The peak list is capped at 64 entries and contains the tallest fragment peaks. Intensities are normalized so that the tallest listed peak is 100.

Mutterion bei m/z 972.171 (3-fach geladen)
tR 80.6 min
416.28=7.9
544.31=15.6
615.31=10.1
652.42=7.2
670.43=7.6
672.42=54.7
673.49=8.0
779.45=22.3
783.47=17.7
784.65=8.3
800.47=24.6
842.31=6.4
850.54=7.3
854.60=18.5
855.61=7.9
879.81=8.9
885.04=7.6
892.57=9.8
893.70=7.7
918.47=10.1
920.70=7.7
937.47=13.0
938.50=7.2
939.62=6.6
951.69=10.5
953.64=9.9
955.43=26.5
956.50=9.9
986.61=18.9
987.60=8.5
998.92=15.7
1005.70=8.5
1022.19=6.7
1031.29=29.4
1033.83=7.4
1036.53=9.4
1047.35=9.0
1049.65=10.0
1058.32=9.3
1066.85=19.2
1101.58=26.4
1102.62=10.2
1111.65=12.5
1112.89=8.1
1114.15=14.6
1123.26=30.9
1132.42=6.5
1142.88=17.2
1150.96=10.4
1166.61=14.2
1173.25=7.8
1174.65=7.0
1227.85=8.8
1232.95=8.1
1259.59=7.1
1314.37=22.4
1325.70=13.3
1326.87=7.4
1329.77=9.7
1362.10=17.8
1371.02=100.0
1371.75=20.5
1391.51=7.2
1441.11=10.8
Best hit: EAIEQVLATGVDVFLDIDWQGAQQIR (prob. 99%)
Modifications: none
Explained intensity: 63%
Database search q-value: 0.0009
Measured neutral mass: 2913.491 Da
Annotated peaks: [(416.28, "y3 +QIR"), (544.31, "y4 +Q"), (615.31, "y5 +A"), (672.42, "y6 +G"), (800.47, "y7 +Q"), (986.61, "y8 +W"), (1101.58, "y9 +D"), (1329.77, "y11 +DI"), (1031.29, "y18^2"), (1066.85, "y19^2 +A"), (1123.26, "y20^2 +L"), (670.43, "b6"), (783.47, "b7 +L"), (854.60, "b8 +A"), (955.43, "b9 +T"), (1111.65, "b11 +GV"), (1325.70, "b13 +DV"), (1058.32, "b19^2"), (1314.37, "b24^2"), (1371.02, "b25^2 +I"), (1022.19, "y18-H2O^2"), (1227.85, "y22-H2O^2"), (652.42, "b6-H2O"), (937.47, "b9-H2O"), (673.49, "y6 13C"), (784.65, "b7 13C"), (855.61, "b8 13C"), (956.50, "b9 13C"), (987.60, "y8 13C"), (1102.62, "y9 13C"), (1326.87, "b13 13C")]

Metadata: Proteins were cut into peptides with trypsin. MS/MS on LTQ Orbitrap Velos, fragmentation by CID. The fragment scans are low resolution (about ±0.5 m/z).